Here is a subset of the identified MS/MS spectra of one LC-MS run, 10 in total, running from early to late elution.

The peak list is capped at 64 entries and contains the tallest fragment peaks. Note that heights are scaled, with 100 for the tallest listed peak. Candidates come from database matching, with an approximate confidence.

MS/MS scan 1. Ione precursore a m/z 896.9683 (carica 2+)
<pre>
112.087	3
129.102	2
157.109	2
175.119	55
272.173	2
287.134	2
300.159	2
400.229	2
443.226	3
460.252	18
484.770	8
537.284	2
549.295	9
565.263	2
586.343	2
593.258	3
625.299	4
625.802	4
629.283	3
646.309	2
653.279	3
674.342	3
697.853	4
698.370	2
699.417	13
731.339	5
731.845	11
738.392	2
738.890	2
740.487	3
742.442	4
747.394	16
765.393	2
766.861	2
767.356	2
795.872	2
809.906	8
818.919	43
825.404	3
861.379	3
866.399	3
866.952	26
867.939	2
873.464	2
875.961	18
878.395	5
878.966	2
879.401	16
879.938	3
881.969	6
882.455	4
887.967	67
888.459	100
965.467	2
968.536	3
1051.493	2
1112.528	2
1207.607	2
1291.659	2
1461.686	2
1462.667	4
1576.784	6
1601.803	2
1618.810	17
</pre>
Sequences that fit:
1) IGEVPAEEPERPASRR, probability 0.90
Annotated peaks: {"888.459": "precursor-NH3(2+)", "887.967": "precursor-H2O(2+)", "175.119": "y1", "1618.810": "b15", "747.394": "y13(2+)", "549.295": "y9(2+)", "809.906": "b15(2+)", "484.770": "y8(2+)", "697.853": "y12(2+)", "742.442": "y6", "968.536": "y8", "112.087": "imm. R-NH3", "653.279": "internal-PAEEPE", "825.404": "b8", "157.109": "y1-H2O", "738.890": "y13-NH3(2+)", "1051.493": "b10", "586.343": "y5", "300.159": "b3", "1207.607": "b11", "738.392": "y13-H2O(2+)", "1601.803": "b15-NH3"}

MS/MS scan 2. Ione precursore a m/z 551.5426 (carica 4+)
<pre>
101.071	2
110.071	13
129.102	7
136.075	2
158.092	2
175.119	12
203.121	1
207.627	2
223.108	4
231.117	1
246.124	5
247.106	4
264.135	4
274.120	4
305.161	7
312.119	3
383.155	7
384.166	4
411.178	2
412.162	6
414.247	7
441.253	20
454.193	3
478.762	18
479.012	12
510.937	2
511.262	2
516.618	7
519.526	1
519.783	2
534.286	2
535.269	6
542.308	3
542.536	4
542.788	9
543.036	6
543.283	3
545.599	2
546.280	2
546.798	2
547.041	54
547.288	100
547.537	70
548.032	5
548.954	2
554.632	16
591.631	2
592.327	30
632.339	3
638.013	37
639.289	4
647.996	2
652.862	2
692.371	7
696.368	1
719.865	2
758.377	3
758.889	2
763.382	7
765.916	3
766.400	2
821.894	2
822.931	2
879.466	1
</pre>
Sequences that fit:
1) QYHLNPEQRRPEQLPAAR, probability 0.90
Annotated peaks: {"547.288": "precursor-NH3(4+)", "547.537": "precursor-NH3(4+)+i", "547.041": "precursor-H2O(4+)", "638.013": "y16(3+)", "592.327": "y15(3+)", "478.762": "y16(4+)", "554.632": "y14(3+)", "110.071": "imm. H", "175.119": "y1", "479.012": "y16(4+)+i", "516.618": "y13(3+)", "414.247": "y4", "692.371": "y17(3+)", "412.162": "b3-NH3", "264.135": "a2", "274.120": "b2-H2O", "639.289": "b5-NH3", "765.916": "y13-NH3(2+)", "136.075": "imm. Y", "822.931": "y14-NH3(2+)", "411.178": "b3-H2O", "101.071": "a1", "158.092": "y1-NH3", "207.627": "y4(2+)", "511.262": "internal-PEQR", "652.862": "y11-NH3(2+)", "879.466": "y15-NH3(2+)", "519.526": "y17(4+)"}

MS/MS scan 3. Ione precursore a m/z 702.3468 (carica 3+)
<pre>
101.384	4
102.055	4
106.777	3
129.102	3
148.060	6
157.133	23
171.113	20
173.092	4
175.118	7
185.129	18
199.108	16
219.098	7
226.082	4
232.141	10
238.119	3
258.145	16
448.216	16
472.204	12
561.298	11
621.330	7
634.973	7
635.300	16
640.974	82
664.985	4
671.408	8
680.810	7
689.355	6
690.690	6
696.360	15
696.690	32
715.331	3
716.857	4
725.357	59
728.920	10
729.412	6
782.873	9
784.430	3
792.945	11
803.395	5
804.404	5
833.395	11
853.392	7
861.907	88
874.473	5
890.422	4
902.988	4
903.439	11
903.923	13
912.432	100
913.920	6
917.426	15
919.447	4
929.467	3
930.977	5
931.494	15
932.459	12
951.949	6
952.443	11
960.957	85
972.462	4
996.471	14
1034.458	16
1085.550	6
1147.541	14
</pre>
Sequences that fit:
1) IAPTGTDVRFDENQISEGR, probability 0.99
Annotated peaks: {"912.432": "y16(2+)", "861.907": "y15(2+)", "960.957": "y17(2+)", "640.974": "y17(3+)", "725.357": "y12(2+)", "157.133": "a2", "171.113": "internal-PT-CO", "185.129": "b2", "199.108": "internal-PT", "448.216": "y4", "996.471": "y18(2+)", "903.923": "y16-NH3(2+)", "472.204": "internal-PTGTD", "833.395": "y14(2+)", "561.298": "y5", "952.443": "y17-NH3(2+)", "232.141": "y2", "782.873": "y13(2+)", "175.118": "y1", "853.392": "y15-NH3(2+)", "689.355": "y6", "951.949": "y17-H2O(2+)", "803.395": "y7", "102.055": "imm. E"}

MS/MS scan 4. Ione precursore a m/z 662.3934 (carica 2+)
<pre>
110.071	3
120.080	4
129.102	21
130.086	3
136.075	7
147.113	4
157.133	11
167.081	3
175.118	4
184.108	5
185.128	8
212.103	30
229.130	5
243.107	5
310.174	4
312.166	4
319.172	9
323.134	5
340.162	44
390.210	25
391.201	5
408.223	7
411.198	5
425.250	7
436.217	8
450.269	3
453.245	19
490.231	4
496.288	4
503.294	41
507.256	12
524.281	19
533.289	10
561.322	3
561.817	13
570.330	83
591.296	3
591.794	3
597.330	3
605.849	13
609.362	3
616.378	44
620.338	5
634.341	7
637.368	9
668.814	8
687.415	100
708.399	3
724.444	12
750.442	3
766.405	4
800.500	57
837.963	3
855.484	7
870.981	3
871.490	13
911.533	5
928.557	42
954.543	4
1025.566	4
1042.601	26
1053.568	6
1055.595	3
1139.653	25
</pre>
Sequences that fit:
1) IAPNQLAIIASGR, probability 0.99
Annotated peaks: {"687.415": "y7", "570.330": "y11(2+)", "800.500": "y8", "616.378": "y6", "340.162": "internal-PNQ", "928.557": "y9", "503.294": "y5", "212.103": "internal-PN", "1042.601": "y10", "1139.653": "y11", "390.210": "y4", "453.245": "internal-PNQL", "524.281": "b5", "561.817": "y11-NH3(2+)", "605.849": "y12(2+)", "507.256": "b5-NH3", "157.133": "a2", "319.172": "y3", "637.368": "b6", "185.128": "b2", "243.107": "internal-NQ", "184.108": "internal-PN-CO", "411.198": "internal-APNQ", "620.338": "b6-NH3", "911.533": "y9-NH3", "496.288": "a5", "1025.566": "y10-NH3", "175.118": "y1", "708.399": "b7", "561.322": "y11-H2O(2+)", "597.330": "y12-NH3(2+)"}

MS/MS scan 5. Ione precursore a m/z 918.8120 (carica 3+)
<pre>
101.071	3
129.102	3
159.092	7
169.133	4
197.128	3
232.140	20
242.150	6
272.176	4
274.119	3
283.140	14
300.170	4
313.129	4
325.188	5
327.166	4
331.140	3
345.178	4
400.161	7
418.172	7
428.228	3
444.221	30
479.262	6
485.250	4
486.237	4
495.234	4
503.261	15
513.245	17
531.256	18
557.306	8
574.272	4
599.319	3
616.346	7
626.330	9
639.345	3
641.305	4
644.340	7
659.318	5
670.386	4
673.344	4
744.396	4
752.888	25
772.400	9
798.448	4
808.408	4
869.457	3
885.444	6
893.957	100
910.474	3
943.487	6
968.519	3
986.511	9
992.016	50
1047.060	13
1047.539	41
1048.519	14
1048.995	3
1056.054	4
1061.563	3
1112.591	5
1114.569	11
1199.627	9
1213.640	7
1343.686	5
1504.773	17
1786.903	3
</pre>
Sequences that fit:
1) LSGSWIQPVPGQPGHVQGMQLLPDGR, probability 0.99
Annotated peaks: {"893.957": "y17(2+)", "992.016": "y19(2+)", "1047.539": "y20-NH3(2+)", "444.221": "y4", "752.888": "y14(2+)", "232.140": "y2", "531.256": "b5", "1504.773": "y14", "513.245": "b5-H2O", "503.261": "a5", "283.140": "internal-PGQ", "1114.569": "y10", "772.400": "b7", "626.330": "b6-H2O", "986.511": "y9", "557.306": "y5", "159.092": "imm. W", "418.172": "internal-SGSW", "644.340": "b6", "616.346": "a6", "1213.640": "y11", "479.262": "internal-PVPGQ", "885.444": "y17-NH3(2+)", "242.150": "internal-IQ", "943.487": "y18(2+)", "325.188": "internal-QPV", "1112.591": "y21(2+)", "327.166": "b4-H2O", "808.408": "y15-NH3(2+)", "272.176": "internal-WI-CO", "313.129": "internal-GSW-H2O", "345.178": "b4", "169.133": "internal-PV-CO", "485.250": "y9-NH3(2+)", "574.272": "internal-PGQPGH", "300.170": "internal-WI", "798.448": "y7", "670.386": "y6", "1056.054": "y20(2+)", "331.140": "internal-GSW", "968.519": "b9", "1786.903": "y17", "101.071": "imm. Q", "274.119": "internal-SW", "428.228": "internal-WIQ", "869.457": "b8", "197.128": "internal-PV"}

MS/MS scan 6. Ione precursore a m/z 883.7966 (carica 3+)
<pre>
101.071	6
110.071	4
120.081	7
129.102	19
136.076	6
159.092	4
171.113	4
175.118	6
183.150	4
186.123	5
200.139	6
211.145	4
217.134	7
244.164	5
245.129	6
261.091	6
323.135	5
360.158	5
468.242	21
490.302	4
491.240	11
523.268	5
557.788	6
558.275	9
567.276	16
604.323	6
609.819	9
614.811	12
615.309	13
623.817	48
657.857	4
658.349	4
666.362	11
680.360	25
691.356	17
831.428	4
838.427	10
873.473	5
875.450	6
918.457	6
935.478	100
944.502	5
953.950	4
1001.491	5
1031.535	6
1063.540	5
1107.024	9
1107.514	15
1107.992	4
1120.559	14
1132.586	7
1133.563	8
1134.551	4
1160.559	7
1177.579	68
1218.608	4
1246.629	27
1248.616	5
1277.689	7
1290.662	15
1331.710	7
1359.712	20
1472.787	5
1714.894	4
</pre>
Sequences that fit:
1) IPFVRMEASTNLIGGQPFSIANMR, probability 0.99
Annotated peaks: {"935.478": "y8", "1177.579": "y11", "623.817": "b11(2+)", "1246.629": "b11", "680.360": "b12(2+)", "468.242": "y8(2+)", "1359.712": "b12", "691.356": "y6", "1290.662": "y12", "1120.559": "y10", "615.309": "b11-NH3(2+)", "614.811": "b11-H2O(2+)", "491.240": "y4", "838.427": "y7", "1160.559": "y11-NH3", "1132.586": "b10", "217.134": "internal-PF-CO", "120.081": "imm. F", "1331.710": "a12", "261.091": "internal-ME", "557.788": "b10-H2O(2+)", "101.071": "imm. Q", "245.129": "internal-PF", "1031.535": "b9", "604.323": "y5", "918.457": "y8-NH3", "175.118": "y1", "1472.787": "b13", "1063.540": "y9", "523.268": "y9-H2O(2+)", "944.502": "b8", "873.473": "b7", "183.150": "a2", "1714.894": "b16", "211.145": "b2", "171.113": "internal-IG"}

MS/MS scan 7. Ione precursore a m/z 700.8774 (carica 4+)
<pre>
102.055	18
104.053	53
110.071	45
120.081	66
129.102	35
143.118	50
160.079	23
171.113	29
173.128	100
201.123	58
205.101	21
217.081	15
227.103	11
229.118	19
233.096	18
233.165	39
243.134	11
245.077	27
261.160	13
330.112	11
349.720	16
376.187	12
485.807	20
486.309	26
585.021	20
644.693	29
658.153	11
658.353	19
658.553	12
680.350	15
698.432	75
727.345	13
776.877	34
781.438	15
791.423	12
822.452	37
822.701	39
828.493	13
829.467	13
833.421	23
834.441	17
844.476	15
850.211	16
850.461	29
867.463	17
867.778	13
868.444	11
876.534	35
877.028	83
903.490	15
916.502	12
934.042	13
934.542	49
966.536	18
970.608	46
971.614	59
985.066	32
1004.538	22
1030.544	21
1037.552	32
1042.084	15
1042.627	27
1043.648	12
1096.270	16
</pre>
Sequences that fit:
1) SIVEANIGDVGRFAEVLNSMPAVRQK, probability 0.90
Annotated peaks: {"173.128": "a2", "698.432": "y6", "120.081": "imm. F", "201.123": "b2", "104.053": "imm. M", "129.102": "y1-H2O", "1037.552": "y19(2+)", "1030.544": "y9", "102.055": "imm. E", "867.463": "y24(3+)", "834.441": "y23(3+)", "349.720": "y6(2+)", "829.467": "y7", "791.423": "y22(3+)", "916.502": "y8"}

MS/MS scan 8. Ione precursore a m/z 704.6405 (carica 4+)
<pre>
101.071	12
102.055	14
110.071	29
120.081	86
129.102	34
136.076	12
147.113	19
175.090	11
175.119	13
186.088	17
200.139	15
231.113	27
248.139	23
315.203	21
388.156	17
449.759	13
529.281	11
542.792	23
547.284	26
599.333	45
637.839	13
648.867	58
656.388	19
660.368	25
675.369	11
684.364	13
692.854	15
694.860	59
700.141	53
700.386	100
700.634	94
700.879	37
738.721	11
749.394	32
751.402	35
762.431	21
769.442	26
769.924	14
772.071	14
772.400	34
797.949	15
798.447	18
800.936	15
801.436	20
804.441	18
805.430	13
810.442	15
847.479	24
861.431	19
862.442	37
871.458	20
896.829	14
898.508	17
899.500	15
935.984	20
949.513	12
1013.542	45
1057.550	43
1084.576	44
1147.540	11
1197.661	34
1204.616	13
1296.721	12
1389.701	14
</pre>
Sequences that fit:
1) QFEFIRGPVFANIVLADEINRAPAK, probability 0.99
Annotated peaks: {"700.386": "precursor-NH3(4+)", "700.634": "precursor-NH3(4+)+i", "120.081": "imm. F", "694.860": "b12-H2O(2+)", "648.867": "y12(2+)", "700.141": "precursor-H2O(4+)", "599.333": "y11(2+)", "1013.542": "y9", "1084.576": "y10", "1057.550": "b9-NH3", "700.879": "precursor-NH3(4+)+2i", "751.402": "b13-H2O(2+)", "1197.661": "y11", "129.102": "y1-H2O", "847.479": "y23(3+)", "248.139": "a2", "542.792": "y10(2+)", "762.431": "y14(2+)", "315.203": "y3", "801.436": "b14-H2O(2+)+i", "147.113": "y1", "656.388": "y6", "861.431": "b7-NH3", "798.447": "y15(2+)+i", "898.508": "y8", "186.088": "internal-AN", "800.936": "b14-H2O(2+)", "200.139": "y2-H2O", "797.949": "y15(2+)", "1389.701": "b12-NH3", "102.055": "imm. E", "1204.616": "b10-NH3", "449.759": "y8(2+)", "637.839": "b11-H2O(2+)", "101.071": "a1", "1296.721": "y12", "529.281": "b9-NH3(2+)"}

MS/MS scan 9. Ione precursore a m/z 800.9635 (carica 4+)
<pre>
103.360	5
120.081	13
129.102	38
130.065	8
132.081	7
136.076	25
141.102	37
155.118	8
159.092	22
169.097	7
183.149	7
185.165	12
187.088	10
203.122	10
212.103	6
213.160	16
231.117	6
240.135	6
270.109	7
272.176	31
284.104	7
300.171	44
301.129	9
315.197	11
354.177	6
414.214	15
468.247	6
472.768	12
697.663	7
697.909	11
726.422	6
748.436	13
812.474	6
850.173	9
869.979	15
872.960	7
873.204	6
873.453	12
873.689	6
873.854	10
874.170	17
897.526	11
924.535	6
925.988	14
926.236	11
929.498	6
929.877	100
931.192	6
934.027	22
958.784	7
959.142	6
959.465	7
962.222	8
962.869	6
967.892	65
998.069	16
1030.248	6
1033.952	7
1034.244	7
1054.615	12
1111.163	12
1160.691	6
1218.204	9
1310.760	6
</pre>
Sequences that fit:
1) LWNPAALDVLLKKNEPLLLDVTDRAGVAR, probability 0.99
Annotated peaks: {"929.877": "y26(3+)", "967.892": "y27(3+)", "300.171": "b2", "141.102": "internal-PA-CO", "272.176": "a2", "159.092": "imm. W", "934.027": "y17(2+)", "213.160": "internal-VL", "998.069": "y18(2+)", "414.214": "b3", "869.979": "y16(2+)", "748.436": "y14(2+)", "185.165": "internal-VL-CO", "1111.163": "y20(2+)", "1054.615": "y19(2+)", "472.768": "y9(2+)", "315.197": "y6(2+)", "897.526": "y25(3+)", "697.909": "y26(4+)+i", "873.854": "y24(3+)", "301.129": "internal-WN", "1218.204": "y22(2+)", "850.173": "y23(3+)", "169.097": "internal-PA", "697.663": "y26(4+)", "468.247": "internal-PAALD", "240.135": "internal-PAA", "212.103": "internal-NP", "812.474": "y22(3+)", "1160.691": "y21(2+)", "354.177": "internal-NPAA"}

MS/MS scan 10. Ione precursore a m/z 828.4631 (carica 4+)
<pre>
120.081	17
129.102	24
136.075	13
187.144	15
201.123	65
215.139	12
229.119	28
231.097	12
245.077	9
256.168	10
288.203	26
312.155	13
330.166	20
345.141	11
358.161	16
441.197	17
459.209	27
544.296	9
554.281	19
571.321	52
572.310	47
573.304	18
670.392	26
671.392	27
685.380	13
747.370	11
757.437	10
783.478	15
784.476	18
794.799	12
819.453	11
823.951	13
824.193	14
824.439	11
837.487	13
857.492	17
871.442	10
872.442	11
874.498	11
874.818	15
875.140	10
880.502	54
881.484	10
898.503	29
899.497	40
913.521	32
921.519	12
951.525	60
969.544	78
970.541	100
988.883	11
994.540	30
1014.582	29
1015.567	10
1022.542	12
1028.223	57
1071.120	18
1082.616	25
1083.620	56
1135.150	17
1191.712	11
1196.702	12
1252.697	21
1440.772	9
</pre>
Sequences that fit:
1) DLTENVEQLQIWKSMQIIRDKAVAVLNR, probability 0.90
Annotated peaks: {"201.123": "a2", "951.525": "y24(3+)", "1028.223": "y26(3+)", "880.502": "y22(3+)", "913.521": "y23(3+)", "994.540": "y25(3+)", "1014.582": "y17(2+)", "229.119": "b2", "459.209": "b4", "330.166": "b3", "1071.120": "y18(2+)", "857.492": "y15(2+)", "1135.150": "y19(2+)", "441.197": "b4-H2O", "824.193": "precursor-NH3(4+)", "312.155": "b3-H2O", "823.951": "precursor-H2O(4+)", "837.487": "y21(3+)", "231.097": "internal-TE", "794.799": "y20(3+)", "824.439": "precursor-NH3(4+)+i", "345.141": "internal-TEN"}
Another precursor seems to contribute: TLDELIADIVPADIR (2+), giving b2 215.139, y2 288.203, y5 571.321, y6 670.392, b6 685.380, b8 871.442, y8 898.503, y10 1082.616

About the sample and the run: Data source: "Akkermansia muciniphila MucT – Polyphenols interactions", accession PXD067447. The biological source of the sample is Akkermansia muciniphila ATCC BAA-835. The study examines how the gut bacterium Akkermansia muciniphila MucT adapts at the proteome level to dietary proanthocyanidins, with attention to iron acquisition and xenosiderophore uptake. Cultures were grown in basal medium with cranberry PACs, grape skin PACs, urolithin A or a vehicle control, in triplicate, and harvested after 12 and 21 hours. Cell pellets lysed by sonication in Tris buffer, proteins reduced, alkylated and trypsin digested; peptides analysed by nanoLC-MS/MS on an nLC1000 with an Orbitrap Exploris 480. Conditions of this sample: strain: MucT (ATCC BAA-835); material: cells; medium: basal medium; treatment: vehicle control; time: 12 h. Peptides were produced with trypsin as the protease. Run on Orbitrap Exploris 480, fragmented with HCD.